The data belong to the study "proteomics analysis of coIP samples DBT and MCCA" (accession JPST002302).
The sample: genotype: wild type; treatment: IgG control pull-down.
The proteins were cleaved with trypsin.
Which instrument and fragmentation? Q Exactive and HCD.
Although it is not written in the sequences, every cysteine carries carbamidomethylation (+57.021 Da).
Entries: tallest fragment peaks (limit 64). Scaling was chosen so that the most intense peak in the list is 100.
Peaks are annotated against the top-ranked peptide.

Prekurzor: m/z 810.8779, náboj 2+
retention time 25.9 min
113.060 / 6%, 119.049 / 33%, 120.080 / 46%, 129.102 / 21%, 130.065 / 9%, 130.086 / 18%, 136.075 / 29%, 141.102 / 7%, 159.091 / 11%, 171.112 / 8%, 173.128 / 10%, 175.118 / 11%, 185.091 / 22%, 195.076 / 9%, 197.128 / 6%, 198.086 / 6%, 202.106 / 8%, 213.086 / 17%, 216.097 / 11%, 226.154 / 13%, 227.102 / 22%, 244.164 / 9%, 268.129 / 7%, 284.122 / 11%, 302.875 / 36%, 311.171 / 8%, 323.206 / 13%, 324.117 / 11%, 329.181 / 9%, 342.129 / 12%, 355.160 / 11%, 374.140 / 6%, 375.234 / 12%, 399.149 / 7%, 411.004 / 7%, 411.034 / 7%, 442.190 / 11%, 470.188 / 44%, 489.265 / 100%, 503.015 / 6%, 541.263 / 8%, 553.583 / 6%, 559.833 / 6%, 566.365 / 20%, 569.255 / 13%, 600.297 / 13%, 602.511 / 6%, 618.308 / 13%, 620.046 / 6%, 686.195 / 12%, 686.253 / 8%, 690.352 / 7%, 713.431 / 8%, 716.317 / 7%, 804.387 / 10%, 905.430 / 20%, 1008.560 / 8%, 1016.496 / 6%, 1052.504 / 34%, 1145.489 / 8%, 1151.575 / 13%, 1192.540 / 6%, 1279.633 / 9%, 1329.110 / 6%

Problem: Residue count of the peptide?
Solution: The peptide has 15 residues.

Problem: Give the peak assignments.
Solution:
- 489.265: y5+
- 120.080: immonium F
- 470.188: b5+
- 1052.504: y9+
- 227.102: int. PE
- 185.091: a2+
- 129.102: y1-H2O+
- 905.430: y8+
- 130.086: y1-NH3+
- 213.086: b2+
- 600.297: y6-H2O+
- 618.308: y6+
- 1151.575: y10+
- 569.255: b6+
- 342.129: b3+
- 355.160: int. PEGA
- 442.190: a5+
- 159.091: immonium W
- 324.117: b3-H2O+
- 284.122: int. PEG
- 804.387: y7+
- 195.076: b2-H2O+
- 1279.633: y12+
- 541.263: a6+
- 171.112: int. AV
- 399.149: b4+
- 716.317: b7+

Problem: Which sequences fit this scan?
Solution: DPEGAVFTWEPSTGK
P(correct): 0.99

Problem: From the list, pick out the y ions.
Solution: y5, y6, y7, y8, y9, y10 and y12.

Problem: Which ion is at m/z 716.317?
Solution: m/z: 716.317 | Ion: b7+ | Description: the first 7 residues (DPEGAVF), charge 1+

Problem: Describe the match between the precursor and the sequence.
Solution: The error is -3.4 ppm, given a calculated m/z of 810.8807.